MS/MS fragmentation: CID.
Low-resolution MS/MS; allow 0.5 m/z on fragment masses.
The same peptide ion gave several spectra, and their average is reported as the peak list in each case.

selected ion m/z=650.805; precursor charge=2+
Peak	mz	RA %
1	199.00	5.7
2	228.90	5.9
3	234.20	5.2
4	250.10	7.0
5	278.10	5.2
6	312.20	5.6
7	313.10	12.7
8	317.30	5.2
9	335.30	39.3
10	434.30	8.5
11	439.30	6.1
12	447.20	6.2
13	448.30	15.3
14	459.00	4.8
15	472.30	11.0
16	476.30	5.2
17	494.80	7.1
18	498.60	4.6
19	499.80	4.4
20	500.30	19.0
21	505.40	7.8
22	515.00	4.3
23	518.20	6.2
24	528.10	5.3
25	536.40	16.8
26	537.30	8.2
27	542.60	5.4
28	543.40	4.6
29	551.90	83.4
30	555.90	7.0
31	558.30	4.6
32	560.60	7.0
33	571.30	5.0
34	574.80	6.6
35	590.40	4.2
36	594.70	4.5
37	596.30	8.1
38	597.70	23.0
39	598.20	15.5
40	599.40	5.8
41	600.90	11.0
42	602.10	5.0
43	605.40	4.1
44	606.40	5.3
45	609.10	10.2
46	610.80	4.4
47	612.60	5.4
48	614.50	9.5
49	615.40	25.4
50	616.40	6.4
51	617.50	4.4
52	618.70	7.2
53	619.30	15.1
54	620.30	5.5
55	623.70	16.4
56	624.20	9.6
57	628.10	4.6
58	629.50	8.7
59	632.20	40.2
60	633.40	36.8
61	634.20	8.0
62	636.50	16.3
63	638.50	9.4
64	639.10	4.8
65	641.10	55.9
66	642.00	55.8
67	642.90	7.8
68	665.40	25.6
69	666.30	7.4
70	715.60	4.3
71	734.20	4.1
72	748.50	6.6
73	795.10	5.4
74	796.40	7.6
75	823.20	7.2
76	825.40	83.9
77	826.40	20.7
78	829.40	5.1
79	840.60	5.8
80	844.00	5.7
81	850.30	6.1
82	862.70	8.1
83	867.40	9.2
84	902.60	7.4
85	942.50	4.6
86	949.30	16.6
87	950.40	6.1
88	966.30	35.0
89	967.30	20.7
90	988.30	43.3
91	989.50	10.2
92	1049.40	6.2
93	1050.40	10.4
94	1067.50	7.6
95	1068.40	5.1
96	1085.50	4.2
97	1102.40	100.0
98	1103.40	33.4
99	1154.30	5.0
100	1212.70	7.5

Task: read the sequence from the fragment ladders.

Since the precursor at m/z 650.805 has charge 2+, its neutral mass is 1299.595 Da.

In the y series, reading runs from the C-terminus and begins at water plus a proton (19.018):
y2 234.20: +215.18 = maybe K/Q + S, or N + T; order not shown
y3 335.30: +101.10 = T
y4 434.30: +99.00 = V
y5 505.40: +71.10 = A
y? 665.40: +160.00 = maybe C + G; order not shown
y? 825.40: +160.00 = maybe C + G; order not shown
y? 988.30: +162.90 = Y
y? 1102.40: +114.10 = N
Beyond the last y ion, up to the whole peptide (MH+): 198.20 = maybe P + T, or V + V; order not shown

In the b series, reading runs from the N-terminus and begins at a proton (1.007):
b2 199.00: +197.99 = maybe P + T, or V + V; order not shown
b3 313.10: +114.10 = N
b4 476.30: +163.20 = Y
b? 636.50: +160.20 = maybe C + G; order not shown
b? 796.40: +159.90 = maybe C + G; order not shown
b? 867.40: +71.00 = A
b? 966.30: +98.90 = V
b? 1067.50: +101.20 = T
Spacing between the final b ion and MH+ minus water: 215.09 = maybe K/Q + S, or N + T; order not shown

Reading, N- to C-terminus: [gap 197.99]NY[gap 160.20][gap 159.90]AVT[gap 215.18] (unresolved stretches are given as masses).

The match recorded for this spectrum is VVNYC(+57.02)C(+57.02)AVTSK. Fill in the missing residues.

197.99 Da is VV, whose residues add up to 198.137.
160.20 Da is C(+57.02), whose residues add up to 160.031.
159.90 Da is C(+57.02), whose residues add up to 160.031.
215.18 Da is SK, whose residues add up to 215.127.
Peptide mass: 1299.595 Da (calculated).

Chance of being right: 0.99
Labelled peaks: 199.00 = b2+, 234.20 = y2+, 313.10 = b3+, 335.30 = y3+, 434.30 = y4+, 448.30 = a4+, 476.30 = b4+, 505.40 = y5+, 551.90 = y9++, 619.30 = b5-NH3+, 620.30 = b5-NH3+ isotope, 636.50 = b5+, 665.40 = y6+, 666.30 = y6+ isotope, 796.40 = b6+, 825.40 = y7+, 826.40 = y7+ isotope, 850.30 = b7-NH3+, 867.40 = b7+, 949.30 = b8-NH3+, 950.40 = b8-NH3+ isotope, 966.30 = b8+, 967.30 = b8+ isotope, 988.30 = y8+, 1049.40 = b9-H2O+, 1050.40 = b9-NH3+, 1067.50 = b9+, 1068.40 = b9+ isotope, 1085.50 = y9-NH3+, 1102.40 = y9+, 1103.40 = y9+ isotope